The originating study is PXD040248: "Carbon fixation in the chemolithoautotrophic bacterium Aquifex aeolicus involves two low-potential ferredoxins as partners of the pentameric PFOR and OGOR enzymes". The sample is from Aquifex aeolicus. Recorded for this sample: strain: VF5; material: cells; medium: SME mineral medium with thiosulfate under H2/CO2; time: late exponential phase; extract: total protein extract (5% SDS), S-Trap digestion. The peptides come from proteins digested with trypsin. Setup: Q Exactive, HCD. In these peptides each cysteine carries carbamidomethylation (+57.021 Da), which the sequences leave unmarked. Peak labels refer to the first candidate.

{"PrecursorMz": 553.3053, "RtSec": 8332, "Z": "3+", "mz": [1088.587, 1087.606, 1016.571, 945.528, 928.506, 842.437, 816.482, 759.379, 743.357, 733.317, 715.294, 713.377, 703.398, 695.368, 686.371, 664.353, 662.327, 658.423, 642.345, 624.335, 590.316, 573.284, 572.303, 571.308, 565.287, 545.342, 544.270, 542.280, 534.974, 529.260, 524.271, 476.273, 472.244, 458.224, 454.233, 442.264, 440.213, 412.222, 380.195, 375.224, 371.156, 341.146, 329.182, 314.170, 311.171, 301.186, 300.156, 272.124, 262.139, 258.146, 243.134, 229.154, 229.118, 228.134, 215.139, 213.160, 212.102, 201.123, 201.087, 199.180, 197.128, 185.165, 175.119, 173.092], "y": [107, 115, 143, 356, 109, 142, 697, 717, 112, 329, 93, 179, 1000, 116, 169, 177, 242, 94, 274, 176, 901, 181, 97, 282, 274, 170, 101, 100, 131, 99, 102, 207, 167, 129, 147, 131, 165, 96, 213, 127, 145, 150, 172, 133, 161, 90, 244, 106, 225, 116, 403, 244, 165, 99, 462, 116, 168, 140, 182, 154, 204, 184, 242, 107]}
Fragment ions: int. TA (173.092); int. AE (201.087); int. LD-CO (201.123); a2 (215.139); int. LN (228.134); int. LD (229.118); b2 (243.134); y2 (262.139); int. AAE (272.124); b3 (300.156); int. LNT-H2O (311.171); int. AEL (314.170); int. LNT (329.182); y3 (375.224); int. LLNT (442.264); b5-H2O (454.233); b5 (472.244); y4 (476.273); b6 (571.308); y5-H2O (572.303); y5-NH3 (573.284); y5 (590.316); b7-H2O (624.335); b7 (642.345); y6-NH3 (686.371); b8-H2O (695.368); y6 (703.398); b8 (713.377); y7 (816.482); y8-NH3 (928.506); y8 (945.528); y9 (1016.571); y10 (1087.606)
Candidates, best first:
  LEGTAVAAELLNTLDK (99%)
PTMs: none | Precursor mass error: +0.4 ppm | Intensity explained: 60% | Cleavages seen: 12 of 15 | From protein: Flagellar motor switch protein FliG (fliG, O66891) | Location: 196-211